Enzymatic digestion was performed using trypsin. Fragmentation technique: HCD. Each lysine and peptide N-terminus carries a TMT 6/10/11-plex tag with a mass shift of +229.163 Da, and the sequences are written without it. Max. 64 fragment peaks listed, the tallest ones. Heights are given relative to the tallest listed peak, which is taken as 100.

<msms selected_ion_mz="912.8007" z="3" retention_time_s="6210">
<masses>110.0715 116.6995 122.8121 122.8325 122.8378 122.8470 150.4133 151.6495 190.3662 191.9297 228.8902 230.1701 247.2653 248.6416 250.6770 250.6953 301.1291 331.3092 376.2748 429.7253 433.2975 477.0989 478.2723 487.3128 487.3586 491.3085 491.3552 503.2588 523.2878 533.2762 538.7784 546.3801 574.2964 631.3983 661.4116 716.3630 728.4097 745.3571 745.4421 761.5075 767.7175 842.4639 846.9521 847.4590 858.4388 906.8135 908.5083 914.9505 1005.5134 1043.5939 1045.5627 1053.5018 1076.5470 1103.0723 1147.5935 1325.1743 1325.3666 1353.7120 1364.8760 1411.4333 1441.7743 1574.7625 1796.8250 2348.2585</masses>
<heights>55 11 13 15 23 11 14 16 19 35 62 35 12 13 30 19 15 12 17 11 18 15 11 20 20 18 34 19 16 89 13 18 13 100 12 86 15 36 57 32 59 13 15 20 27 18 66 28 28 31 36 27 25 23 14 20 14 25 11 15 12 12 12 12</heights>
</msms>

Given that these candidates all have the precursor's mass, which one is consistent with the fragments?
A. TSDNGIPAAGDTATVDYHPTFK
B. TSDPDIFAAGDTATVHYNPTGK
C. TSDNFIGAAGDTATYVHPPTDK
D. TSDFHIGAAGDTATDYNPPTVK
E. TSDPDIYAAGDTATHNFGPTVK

B - TSDPDIFAAGDTATVHYNPTGK. The number of matched b and y ions is 2 for A, 15 for B, 3 for C, 3 for D and 4 for E.

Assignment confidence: confident
Annotated peaks: 110.07 -> imm H, 230.17 -> intact tag, 301.13 -> internal-HY, 376.27 -> y1, 433.30 -> y2, 523.29 -> y7^2, 533.28 -> b3, 631.40 -> y4, 728.41 -> y5-NH3, 745.36 -> b5, 745.44 -> y5, 858.44 -> b6, 908.51 -> y6, 914.95 -> b16^2, 1005.51 -> b7, 1045.56 -> y7, 1053.50 -> b18^2, 1076.55 -> b8, 1147.59 -> b9, 1574.76 -> b14-H2O